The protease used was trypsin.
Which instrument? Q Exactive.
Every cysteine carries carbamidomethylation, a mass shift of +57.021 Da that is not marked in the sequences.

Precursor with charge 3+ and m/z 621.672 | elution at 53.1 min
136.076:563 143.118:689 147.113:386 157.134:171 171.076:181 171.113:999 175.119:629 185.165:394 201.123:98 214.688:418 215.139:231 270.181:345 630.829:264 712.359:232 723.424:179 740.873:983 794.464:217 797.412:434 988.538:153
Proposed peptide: VAVIGYGSQGHAHALNLR, 0.99
Chemical formula: C82H131N27O23 | Explained intensity: 75% | Precursor neutral mass: 1861.994 Da | Stretches of unproven order: V1-A2, G7-Q9, G10-H11, H13-L17
Peaks accounted for:
136.076 563 Imm-Y
143.118 689 a_2
147.113 386 unknown
157.134 171 unknown
171.076 181 unknown
171.113 999 b_2
175.119 629 y_1
185.165 394 unknown
201.123 98 unknown
214.688 418 unknown
215.139 231 unknown
270.181 345 b_3
630.829 264 y_12^2+
712.359 232 y_13^2+
723.424 179 y_6
740.873 983 y_14^2+
794.464 217 y_7
797.412 434 y_15^2+
988.538 153 y_9